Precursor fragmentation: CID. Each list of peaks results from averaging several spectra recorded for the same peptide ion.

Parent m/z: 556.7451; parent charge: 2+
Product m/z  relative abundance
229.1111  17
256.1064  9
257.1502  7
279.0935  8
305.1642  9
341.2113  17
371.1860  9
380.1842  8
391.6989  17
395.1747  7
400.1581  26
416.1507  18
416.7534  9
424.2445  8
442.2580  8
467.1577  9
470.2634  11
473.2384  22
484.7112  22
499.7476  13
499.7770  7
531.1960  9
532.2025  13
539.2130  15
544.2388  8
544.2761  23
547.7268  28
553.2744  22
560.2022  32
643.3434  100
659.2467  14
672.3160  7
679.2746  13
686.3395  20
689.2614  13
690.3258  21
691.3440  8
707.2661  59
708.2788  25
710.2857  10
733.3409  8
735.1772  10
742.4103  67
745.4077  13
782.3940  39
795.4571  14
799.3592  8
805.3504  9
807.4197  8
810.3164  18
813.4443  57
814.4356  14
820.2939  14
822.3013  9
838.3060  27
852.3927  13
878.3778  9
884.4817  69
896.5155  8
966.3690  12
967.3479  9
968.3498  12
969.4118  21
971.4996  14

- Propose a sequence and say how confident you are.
  GSYDHFMQK
How sure: 0.99

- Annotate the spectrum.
  internal DHF = 400.1581, internal YDH = 416.1507, y7^2 = 484.7112, internal DHFM = 531.1960, a5 = 532.2025, parent-H2O^2 = 547.7268, y4 = 553.2744, b5 = 560.2022, a6 = 679.2746, b6-H2O = 689.2614, y5 = 690.3258, b6 = 707.2661, b6 13C = 708.2788, y6 = 805.3504, a7 = 810.3164, b7-H2O = 820.2939, b7 = 838.3060, b8 = 966.3690